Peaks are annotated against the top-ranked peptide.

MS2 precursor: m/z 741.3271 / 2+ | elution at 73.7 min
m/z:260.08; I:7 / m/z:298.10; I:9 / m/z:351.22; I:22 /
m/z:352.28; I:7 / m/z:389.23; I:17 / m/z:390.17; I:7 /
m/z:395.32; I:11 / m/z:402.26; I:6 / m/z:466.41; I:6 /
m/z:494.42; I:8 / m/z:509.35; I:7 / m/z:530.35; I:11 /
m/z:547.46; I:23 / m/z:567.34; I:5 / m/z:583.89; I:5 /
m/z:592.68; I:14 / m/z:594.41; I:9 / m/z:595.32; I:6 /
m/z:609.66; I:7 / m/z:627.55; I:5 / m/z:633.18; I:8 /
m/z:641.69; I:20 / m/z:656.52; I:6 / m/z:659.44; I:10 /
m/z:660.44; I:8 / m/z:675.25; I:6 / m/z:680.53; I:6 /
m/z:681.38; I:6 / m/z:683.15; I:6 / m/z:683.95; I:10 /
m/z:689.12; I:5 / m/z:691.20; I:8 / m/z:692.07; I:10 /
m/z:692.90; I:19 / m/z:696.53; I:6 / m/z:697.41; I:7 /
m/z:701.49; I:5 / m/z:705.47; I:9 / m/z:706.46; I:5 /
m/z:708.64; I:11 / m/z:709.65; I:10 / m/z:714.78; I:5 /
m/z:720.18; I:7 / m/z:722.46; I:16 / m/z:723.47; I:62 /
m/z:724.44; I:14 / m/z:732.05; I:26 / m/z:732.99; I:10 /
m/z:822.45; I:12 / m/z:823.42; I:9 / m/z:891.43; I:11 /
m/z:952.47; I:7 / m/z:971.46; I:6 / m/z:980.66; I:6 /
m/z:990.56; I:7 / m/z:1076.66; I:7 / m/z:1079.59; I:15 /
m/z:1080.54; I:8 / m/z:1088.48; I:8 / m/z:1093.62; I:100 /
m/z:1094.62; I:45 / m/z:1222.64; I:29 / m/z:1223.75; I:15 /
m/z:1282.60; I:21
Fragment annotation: y8 = 1093.62, y8 isotope = 1094.62, y9 = 1222.64, y8++ = 547.46, b3 = 389.23, y9 isotope = 1223.75, y6 = 822.45, y4 = 530.35, y5 = 659.44, y10++ = 692.07, b6 = 823.42, b7 = 952.47, b2 = 260.08, y3 = 402.26
Best match: VC(+57.02)EPC(+71.04)YEQLNR (more likely than not, 75%); or anything else (less likely, 25%)

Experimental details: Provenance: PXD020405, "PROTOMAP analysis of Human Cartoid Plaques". The sample was taken from Homo sapiens. The sample: material: carotid atherosclerotic plaque tissue; clinical group: carotid atherosclerosis; method: SDS-PAGE in-gel tryptic digest, label-free LC-MS/MS; fraction: gel band 5. The protease used was trypsin. Fragmentation was done with CID. Fragment masses are of low resolution, good to about 0.5 m/z.